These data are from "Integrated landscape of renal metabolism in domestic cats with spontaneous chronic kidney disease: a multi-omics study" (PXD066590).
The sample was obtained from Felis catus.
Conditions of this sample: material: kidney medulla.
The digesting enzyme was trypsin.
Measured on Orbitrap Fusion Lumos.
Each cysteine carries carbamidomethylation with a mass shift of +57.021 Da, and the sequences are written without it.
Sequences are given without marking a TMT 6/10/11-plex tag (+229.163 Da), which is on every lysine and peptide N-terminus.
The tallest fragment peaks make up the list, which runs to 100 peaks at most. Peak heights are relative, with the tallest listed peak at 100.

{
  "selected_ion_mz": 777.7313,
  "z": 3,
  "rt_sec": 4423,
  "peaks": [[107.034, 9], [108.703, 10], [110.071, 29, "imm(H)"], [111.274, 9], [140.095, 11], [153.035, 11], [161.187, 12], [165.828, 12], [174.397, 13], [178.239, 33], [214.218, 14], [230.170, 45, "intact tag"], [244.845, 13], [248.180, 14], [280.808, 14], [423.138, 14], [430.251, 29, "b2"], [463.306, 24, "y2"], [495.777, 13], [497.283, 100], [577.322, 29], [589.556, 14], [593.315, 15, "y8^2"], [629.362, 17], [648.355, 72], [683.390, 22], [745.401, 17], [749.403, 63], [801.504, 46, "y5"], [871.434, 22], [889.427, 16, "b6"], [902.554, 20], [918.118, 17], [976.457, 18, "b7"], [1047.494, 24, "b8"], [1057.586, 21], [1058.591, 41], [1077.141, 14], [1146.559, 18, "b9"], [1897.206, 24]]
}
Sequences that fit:
* AEASWDSAVHSCPQLSK, 90%
Molecular formula: C95[13C]8H161N25[15N]2O32S
Theoretical neutral mass: 2330.1731 Da
Mass error: -0.4 ppm
Protein: Kinesin family member 13B (KIF13B, A0ABI7YWQ4)
Protein's organism: Felis catus
Neutral mass: 2330.172 Da
Residues the ladder does not order: A1-E2, A3-D6, H10-C12, P13-L15, S16-K17